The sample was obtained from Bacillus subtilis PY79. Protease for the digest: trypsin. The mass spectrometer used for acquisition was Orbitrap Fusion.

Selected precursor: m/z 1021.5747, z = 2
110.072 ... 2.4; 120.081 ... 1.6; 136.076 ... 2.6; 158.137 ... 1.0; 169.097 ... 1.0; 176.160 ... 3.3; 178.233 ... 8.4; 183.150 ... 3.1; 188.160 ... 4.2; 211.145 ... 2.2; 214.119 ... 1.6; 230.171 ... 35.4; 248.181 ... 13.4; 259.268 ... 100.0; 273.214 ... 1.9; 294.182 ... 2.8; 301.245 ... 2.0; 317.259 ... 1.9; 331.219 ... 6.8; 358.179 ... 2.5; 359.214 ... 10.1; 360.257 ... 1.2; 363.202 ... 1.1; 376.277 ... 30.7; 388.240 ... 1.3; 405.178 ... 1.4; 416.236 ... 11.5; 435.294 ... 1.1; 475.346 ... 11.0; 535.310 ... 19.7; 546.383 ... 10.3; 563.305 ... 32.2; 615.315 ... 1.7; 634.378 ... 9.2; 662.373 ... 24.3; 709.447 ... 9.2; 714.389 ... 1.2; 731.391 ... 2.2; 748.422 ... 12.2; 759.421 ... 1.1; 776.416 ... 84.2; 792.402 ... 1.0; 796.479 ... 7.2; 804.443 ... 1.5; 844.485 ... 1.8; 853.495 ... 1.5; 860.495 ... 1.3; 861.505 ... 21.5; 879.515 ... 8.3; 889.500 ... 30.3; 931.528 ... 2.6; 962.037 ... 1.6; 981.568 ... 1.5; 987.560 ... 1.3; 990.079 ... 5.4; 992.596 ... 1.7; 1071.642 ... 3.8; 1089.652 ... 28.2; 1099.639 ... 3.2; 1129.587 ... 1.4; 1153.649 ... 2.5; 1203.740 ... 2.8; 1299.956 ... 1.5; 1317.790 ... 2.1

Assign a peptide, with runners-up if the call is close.
[TMT6plex]-EGFVNIPIM[Oxidation]SYAVK[TMT6plex] (high, 99%)

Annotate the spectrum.
776.416 -> b5, 230.171 -> intact tag, 563.305 -> b3, 376.277 -> y1, 889.500 -> b6, 1089.652 -> y8-CH4SO, 662.373 -> b4, 861.505 -> a6, 535.310 -> a3, 748.422 -> a5, 416.236 -> b2, 475.346 -> y2, 546.383 -> y3, 359.214 -> b1, 634.378 -> a4, 709.447 -> y4, 879.515 -> y6-CH4SO, 796.479 -> y5, 331.219 -> a1, 1071.642 -> a8, 1099.639 -> b8, 183.150 -> int IP-CO, 136.076 -> imm. Y, 1153.649 -> y8, 358.179 -> int PIM[Oxidation], 211.145 -> int IP, 992.596 -> y7-CH4SO, 214.119 -> int VN, 120.081 -> imm. F, 388.240 -> a2